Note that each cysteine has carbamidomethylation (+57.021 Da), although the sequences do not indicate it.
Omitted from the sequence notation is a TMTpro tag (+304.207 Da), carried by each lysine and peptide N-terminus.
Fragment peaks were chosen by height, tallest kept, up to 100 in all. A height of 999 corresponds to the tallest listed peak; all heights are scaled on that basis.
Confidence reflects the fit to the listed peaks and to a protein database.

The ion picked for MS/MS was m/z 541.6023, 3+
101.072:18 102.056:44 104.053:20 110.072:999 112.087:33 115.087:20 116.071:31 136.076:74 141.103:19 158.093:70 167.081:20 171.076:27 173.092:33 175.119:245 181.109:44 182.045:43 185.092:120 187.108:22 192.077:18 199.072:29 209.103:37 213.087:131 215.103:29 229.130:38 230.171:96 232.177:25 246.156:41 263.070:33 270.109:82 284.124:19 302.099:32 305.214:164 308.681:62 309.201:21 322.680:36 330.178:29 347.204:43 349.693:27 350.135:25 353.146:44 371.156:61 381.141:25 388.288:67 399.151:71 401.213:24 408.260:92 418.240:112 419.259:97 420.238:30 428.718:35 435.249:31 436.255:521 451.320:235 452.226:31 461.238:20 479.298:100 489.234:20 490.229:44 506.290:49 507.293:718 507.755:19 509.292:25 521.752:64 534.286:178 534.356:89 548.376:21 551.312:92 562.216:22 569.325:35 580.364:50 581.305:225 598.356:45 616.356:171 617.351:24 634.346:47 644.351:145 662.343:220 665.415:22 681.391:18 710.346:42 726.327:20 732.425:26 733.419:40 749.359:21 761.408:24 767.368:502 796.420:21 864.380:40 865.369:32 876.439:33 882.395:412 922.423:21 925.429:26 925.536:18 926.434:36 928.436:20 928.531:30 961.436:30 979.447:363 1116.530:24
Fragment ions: 102.056 -> imm. E, 104.053 -> imm. M, 110.072 -> imm. H, 112.087 -> imm. R-NH3, 136.076 -> imm. Y, 158.093 -> y_1-NH3, 173.092 -> internal AT, 175.119 -> y_1, 181.109 -> internal AH-CO, 185.092 -> internal PD-CO, 209.103 -> internal AH, 213.087 -> internal PD, 229.130 -> y_2-NH3, 246.156 -> y_2, 270.109 -> internal PDG, 302.099 -> internal DGE, 305.214 -> intact tag, 322.680 -> b_3^2+, 330.178 -> y_3-NH3, 347.204 -> y_3, 350.135 -> internal GEY, 399.151 -> internal PDGE, 401.213 -> y_4-NH3, 408.260 -> a_1, 418.240 -> y_4, 428.718 -> b_5^2+, 436.255 -> b_1, 479.298 -> a_2, 490.229 -> y_9^2+, 507.293 -> b_2, 521.752 -> b_7^2+, 562.216 -> internal PDGEY, 581.305 -> y_5, 616.356 -> a_3, 644.351 -> b_3, 710.346 -> y_6, 749.359 -> y_7-H2O, 767.368 -> y_7, 864.380 -> y_8-H2O, 865.369 -> y_8-NH3, 882.395 -> y_8, 961.436 -> y_9-H2O, 979.447 -> y_9
Match: MAHPDGEYATAR - very strong
Chemical formula: C63[13C]7H108N18[15N]2O22S
Monoisotopic mass: 1621.7843 Da
Error: +0.5 ppm
Backbone bonds with an ion: 11 of 11
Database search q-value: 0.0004
Order not shown by the fragments: none

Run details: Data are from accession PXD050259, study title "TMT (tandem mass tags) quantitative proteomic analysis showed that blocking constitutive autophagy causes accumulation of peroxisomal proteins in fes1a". Organism: Arabidopsis thaliana. Conditions of this sample: material: seedlings; medium: MS solid medium. The digesting enzyme was trypsin. Spectra from Q Exactive HF, fragmentation method HCD.